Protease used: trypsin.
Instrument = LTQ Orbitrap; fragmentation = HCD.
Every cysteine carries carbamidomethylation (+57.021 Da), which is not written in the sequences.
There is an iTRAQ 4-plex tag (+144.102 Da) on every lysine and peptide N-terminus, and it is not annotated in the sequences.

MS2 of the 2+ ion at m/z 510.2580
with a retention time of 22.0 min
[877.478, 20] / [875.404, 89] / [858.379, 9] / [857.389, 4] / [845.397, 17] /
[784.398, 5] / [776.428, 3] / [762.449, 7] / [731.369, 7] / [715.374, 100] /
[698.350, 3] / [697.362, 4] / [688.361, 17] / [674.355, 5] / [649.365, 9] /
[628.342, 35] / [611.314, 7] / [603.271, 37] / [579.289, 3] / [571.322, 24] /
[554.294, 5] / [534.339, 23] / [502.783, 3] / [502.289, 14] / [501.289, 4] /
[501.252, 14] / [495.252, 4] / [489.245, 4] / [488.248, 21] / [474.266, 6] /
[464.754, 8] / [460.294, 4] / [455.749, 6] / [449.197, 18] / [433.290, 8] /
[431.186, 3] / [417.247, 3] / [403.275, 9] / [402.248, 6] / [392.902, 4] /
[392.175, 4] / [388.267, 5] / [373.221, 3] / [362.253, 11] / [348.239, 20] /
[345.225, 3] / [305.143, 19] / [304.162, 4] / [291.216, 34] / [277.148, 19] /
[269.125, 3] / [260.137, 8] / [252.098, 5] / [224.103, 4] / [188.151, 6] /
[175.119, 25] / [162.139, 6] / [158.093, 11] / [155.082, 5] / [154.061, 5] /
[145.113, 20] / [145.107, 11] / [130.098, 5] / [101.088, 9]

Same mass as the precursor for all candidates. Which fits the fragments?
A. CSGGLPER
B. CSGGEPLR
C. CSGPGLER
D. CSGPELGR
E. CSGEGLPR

C, peptide CSGPGLER. A count of matched b and y ions gives 9 for A, 8 for B, 12 for C, 10 for D and 8 for E.

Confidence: 99%
Peaks accounted for: [(715.374, "y7"), (603.271, "b5"), (628.342, "y6"), (175.119, "y1"), (571.322, "y5"), (277.148, "a1"), (305.143, "b1"), (449.197, "b3"), (845.397, "b7"), (501.252, "prec-H2O++"), (158.093, "y1-NH3"), (611.314, "y6-NH3"), (474.266, "y4"), (155.082, "internal-GP"), (554.294, "y5-NH3"), (697.362, "y7-H2O"), (304.162, "y2"), (392.175, "b2"), (431.186, "b3-H2O"), (417.247, "y3"), (698.350, "b6-H2O")]